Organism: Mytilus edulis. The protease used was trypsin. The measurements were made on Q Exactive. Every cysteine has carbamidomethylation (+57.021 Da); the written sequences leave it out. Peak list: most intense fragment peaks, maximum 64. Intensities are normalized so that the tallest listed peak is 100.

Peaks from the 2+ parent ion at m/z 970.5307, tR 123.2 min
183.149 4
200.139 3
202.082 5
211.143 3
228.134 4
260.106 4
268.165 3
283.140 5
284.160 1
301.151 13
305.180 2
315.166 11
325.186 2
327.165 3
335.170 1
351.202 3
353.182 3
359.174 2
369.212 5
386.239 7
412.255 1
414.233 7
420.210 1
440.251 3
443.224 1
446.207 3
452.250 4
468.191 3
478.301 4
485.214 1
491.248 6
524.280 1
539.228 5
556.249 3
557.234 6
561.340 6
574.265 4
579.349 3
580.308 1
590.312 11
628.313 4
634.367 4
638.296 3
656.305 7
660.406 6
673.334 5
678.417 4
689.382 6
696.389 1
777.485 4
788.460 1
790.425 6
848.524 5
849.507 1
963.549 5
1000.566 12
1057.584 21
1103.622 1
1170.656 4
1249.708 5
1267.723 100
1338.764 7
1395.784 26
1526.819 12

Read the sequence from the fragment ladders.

The precursor appears at m/z 970.5307 with charge 2+; its neutral mass is 1939.047 Da.

Here is the y series, read from the C-terminus and starting from water plus a proton (19.018):
y? 305.180: +286.162 = a gap, left open
y? 420.210: +115.030 = D
y? 491.248: +71.038 = A
y? 590.312: +99.064 = V
y? 689.382: +99.070 = V
y? 790.425: +101.043 = T
y? 1000.566: +210.141 = a mass that would fit L/I + P
y? 1057.584: +57.018 = G
y? 1170.656: +113.072 = L/I
y? 1267.723: +97.067 = P
y? 1338.764: +71.041 = A
y? 1395.784: +57.020 = G
y? 1526.819: +131.035 = M
End of the y ladder to MH+: 413.24 = a gap, left open

In the b series, reading runs from the N-terminus and begins at a proton (1.007):
b? 301.151: +300.144 = a gap, left open
b? 414.233: +113.082 = L/I
b? 673.334: +259.101 = a mass that would fit C(+57.02) + V, or M + Q

Putting the steps together: {300.144}LMGAPLG{210.141}TVVAD{286.162}. This is not a full sequence. Each L may be isoleucine.

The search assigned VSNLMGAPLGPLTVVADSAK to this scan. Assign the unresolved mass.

Gap 300.144 -> VSN (300.143)
Gap 210.141 -> PL (210.137)
Gap 286.162 -> SAK (286.164)
Peptide mass: 1939.045 Da (calculated).

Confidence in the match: almost certain, 99%
Peak assignments:
  305.18 y3
  420.21 y4
  491.25 y5
  590.31 y6
  689.38 y7
  790.43 y8
  1000.57 y10
  1057.58 y11
  1170.66 y12
  1267.72 y13
  634.37 y13++
  1338.76 y14
  1395.78 y15
  1526.82 y16
  301.15 b3
  414.23 b4
  673.33 b7
  200.14 y2-H2O
  1249.71 y13-H2O
  283.14 b3-H2O
  656.31 b7-NH3
  386.24 a4
  183.15 int PL-CO
  202.08 int SN
  211.14 int PL
  228.13 int NL
  260.11 int MGA
  268.17 int PLG
  315.17 int SNL
  359.17 int NLM
  369.21 int GPLT
  446.21 int SNLM
  478.30 int PLGPL
  579.35 int PLGPLT